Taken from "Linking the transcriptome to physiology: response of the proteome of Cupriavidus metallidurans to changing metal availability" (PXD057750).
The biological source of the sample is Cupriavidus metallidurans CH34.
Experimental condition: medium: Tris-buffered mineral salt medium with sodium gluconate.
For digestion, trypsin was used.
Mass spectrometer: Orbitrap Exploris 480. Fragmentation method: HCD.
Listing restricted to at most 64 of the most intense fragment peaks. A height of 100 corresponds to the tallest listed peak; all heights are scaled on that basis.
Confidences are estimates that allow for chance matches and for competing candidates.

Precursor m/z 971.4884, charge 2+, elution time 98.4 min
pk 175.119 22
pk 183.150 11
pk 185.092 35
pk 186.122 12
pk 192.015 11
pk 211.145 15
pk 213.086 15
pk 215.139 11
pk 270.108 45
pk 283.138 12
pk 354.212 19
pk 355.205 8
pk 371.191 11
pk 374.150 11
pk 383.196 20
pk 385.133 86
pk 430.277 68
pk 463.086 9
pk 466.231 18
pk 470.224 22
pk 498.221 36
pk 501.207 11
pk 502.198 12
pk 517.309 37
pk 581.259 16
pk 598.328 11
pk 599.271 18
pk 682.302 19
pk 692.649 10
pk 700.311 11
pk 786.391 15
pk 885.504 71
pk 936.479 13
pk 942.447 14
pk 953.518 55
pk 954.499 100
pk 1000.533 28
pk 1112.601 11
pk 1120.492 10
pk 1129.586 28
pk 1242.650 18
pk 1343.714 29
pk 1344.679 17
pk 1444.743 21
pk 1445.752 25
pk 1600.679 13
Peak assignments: 185.092 a2 | 213.086 b2 | 215.139 internal LT | 270.108 b3 | 371.191 internal LEQ | 383.196 internal PGDL | 385.133 b4 | 470.224 a5 | 498.221 b5 | 581.259 b6-H2O | 599.271 b6 | 682.302 b7-H2O | 700.311 b7 | 885.504 y8 | 942.447 b9 | 1000.533 y9 | 1129.586 y10 | 1242.650 y11 | 1343.714 y12 | 1444.743 y13 | 1445.752 y13 iso1
Leading candidate: DPGDLTTIEDPTALEQVK
Assignment confidence: 99%
Also possible: nothing close
Elemental formula: C83H136N20O33; Calculated monoisotopic mass: 1940.9579 Da; Bonds covered: 9 of 17; Protein: Propionate--CoA ligase (prpE, Q1LL94); Species: Cupriavidus metallidurans; Precursor neutral mass: 1940.962 Da; Residues whose order the peaks leave open: D1-P2, P11-K18